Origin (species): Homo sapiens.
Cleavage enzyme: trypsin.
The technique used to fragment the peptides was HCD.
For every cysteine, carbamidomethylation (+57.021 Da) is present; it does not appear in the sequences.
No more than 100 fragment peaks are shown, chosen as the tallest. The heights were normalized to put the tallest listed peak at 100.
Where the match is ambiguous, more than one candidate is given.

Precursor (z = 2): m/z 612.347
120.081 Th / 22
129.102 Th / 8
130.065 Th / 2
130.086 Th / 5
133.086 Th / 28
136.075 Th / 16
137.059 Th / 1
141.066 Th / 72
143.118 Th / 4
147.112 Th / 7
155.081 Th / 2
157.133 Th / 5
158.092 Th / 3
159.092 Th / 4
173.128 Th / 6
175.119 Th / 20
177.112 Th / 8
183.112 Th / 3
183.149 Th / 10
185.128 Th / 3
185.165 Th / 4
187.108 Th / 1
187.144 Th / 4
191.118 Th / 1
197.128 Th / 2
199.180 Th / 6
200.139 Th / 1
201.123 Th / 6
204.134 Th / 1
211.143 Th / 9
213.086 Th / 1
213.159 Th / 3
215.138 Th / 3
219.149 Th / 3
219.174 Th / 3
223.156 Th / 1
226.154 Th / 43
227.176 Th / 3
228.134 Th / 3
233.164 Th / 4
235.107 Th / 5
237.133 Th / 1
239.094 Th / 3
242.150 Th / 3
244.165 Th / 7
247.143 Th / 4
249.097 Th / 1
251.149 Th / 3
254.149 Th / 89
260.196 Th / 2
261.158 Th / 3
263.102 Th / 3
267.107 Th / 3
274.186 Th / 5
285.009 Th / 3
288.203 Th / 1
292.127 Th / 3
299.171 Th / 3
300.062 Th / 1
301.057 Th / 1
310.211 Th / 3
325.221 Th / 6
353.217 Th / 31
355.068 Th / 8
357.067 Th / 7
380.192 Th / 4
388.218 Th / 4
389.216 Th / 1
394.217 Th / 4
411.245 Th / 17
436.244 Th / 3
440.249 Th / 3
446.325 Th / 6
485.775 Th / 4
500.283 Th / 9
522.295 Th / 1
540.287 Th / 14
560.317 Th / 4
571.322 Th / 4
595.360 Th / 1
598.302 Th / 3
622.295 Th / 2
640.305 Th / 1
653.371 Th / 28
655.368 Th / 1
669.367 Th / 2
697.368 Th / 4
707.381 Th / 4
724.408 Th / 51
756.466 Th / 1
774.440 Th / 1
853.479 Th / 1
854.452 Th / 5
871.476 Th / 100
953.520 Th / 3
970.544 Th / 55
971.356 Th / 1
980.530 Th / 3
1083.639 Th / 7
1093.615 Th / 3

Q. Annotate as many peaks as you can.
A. 120.081 [imm. F], 141.066 [b1], 157.133 [internal AL-CO], 158.092 [y1-NH3], 175.119 [y1], 185.128 [internal AL], 185.165 [internal IV-CO], 213.159 [internal IV], 219.149 [internal VF-CO], 226.154 [a2], 237.133 [internal HV], 247.143 [internal VF], 249.097 [internal EH-H2O], 254.149 [b2], 267.107 [internal EH], 274.186 [y2], 325.221 [a3], 353.217 [b3], 380.192 [internal LEH], 394.217 [y3-NH3], 411.245 [y3], 436.244 [y7++], 485.775 [y8++], 500.283 [b4], 540.287 [y4], 571.322 [b5], 653.371 [y5], 707.381 [y6-NH3], 724.408 [y6], 854.452 [y7-NH3], 871.476 [y7], 953.520 [y8-NH3], 970.544 [y8]

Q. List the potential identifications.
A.
- [+43.0058]-PIVFALEHVR (confident)

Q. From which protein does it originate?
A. Serine/threonine-protein kinase SMG1 (SMG1, Q96Q15), residues 2016 to 2025.

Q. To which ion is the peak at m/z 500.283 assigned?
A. m/z 500.283 is labelled b4, which refers to the first 4 residues (PIVF), charge 1+.

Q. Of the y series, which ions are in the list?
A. y1, y2, y3, y4, y5, y6, y7 and y8.

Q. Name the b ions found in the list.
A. b1, b2, b3, b4 and b5.